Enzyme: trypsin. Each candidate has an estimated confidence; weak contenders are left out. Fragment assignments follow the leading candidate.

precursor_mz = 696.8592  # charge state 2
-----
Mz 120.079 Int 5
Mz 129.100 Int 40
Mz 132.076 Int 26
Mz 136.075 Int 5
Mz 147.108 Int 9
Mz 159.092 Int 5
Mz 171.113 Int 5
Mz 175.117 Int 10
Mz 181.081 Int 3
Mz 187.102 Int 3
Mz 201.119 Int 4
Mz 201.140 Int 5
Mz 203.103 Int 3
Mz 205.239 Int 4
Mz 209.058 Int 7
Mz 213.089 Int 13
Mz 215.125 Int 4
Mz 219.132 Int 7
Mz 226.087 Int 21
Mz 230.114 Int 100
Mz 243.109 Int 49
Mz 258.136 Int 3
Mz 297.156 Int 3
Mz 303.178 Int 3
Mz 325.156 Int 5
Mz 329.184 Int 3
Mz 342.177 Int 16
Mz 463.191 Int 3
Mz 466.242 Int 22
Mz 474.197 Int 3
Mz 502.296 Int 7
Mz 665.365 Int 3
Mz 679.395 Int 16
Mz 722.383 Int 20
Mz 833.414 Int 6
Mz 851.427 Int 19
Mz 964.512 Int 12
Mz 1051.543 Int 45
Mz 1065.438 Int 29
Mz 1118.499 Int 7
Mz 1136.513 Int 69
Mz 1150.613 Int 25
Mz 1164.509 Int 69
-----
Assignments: 502.30 y4; 665.37 y5; 722.38 y6; 851.43 y7; 964.51 y8; 1051.54 y9; 1150.61 y10; 243.11 b2; 342.18 b3; 833.41 y7-H2O; 463.19 int(GYNQ); 136.08 Y immonium
Ranked matches:
1. NQVSLEGYNQIK - 0.99
PTMs: none
Precursor error: -0.5 ppm
Bond coverage: 7 of 11
Residues the ladder does not order: N1-Q2, N9-K12